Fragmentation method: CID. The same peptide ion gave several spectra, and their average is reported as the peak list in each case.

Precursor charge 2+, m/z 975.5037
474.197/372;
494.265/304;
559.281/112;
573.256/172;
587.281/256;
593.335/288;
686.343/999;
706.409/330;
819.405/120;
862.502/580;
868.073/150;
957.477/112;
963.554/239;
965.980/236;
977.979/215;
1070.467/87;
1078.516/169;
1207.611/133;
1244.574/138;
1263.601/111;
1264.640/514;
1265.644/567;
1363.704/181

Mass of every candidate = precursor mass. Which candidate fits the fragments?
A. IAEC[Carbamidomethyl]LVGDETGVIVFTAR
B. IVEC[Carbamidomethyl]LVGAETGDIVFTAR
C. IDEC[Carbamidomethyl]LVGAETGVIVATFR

A, i.e. IAEC[Carbamidomethyl]LVGDETGVIVFTAR. Per candidate, the matched b and y ions number 12 for A, 4 for B and 6 for C.

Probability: 0.99
Interpreted peaks:
686.343,b6+
862.502,y8+
1265.644,y12+ 13C
1264.640,y12+
474.197,b4+
706.409,y6+
494.265,y4+
593.335,y5+
587.281,b5+
963.554,y9+
1363.704,y13+
1244.574,b12+
1207.611,y11+
559.281,a5+
1070.467,b10-H2O+